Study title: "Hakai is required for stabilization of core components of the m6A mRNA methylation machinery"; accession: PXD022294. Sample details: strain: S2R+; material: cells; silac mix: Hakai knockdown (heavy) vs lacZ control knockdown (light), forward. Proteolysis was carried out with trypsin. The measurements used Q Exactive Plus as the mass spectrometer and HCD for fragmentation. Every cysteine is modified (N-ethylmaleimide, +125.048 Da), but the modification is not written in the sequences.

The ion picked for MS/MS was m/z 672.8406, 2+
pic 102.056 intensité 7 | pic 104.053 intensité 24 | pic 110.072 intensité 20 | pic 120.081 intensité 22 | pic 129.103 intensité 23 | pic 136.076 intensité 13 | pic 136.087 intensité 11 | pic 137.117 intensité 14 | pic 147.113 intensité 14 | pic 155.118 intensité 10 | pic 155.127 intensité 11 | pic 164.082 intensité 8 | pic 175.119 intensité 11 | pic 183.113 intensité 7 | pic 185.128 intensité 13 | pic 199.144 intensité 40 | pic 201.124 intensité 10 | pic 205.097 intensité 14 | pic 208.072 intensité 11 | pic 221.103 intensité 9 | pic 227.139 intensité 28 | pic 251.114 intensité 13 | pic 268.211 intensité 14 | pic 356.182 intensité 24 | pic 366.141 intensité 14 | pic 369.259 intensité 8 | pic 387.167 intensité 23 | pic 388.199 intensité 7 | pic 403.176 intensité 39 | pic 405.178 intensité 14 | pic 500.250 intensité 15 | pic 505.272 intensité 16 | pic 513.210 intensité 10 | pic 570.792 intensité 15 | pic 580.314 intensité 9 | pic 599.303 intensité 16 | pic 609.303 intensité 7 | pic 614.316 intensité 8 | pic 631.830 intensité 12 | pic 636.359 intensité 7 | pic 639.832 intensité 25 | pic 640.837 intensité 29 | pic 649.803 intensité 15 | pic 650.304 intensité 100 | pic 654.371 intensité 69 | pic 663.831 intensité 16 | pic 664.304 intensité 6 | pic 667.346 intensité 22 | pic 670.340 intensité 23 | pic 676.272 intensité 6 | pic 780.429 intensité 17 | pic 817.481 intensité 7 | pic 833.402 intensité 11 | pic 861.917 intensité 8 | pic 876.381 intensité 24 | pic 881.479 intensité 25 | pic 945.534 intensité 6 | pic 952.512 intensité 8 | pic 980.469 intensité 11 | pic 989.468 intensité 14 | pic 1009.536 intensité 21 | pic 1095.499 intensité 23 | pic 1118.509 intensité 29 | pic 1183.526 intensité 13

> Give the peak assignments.
precursor-CH4SO²⁺ at 640.837 | y8 at 881.479 | imm M at 104.053 | y1-H2O at 129.103 | y6 at 667.346 | imm F at 120.081 | y10 at 1009.536 | y7 at 780.429 | precursor-H2O²⁺ at 663.831 | y12²⁺ at 599.303 | y10²⁺ at 505.272 | y11²⁺ at 570.792 | y1 at 147.113 | b2 at 205.097 | y5 at 580.314 | y9 at 952.512 | y8-CH4SO at 817.481 | y10-CH4SO at 945.534

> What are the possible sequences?
* FGMGATLSGTM[+15.9949]KK (prob. 99%)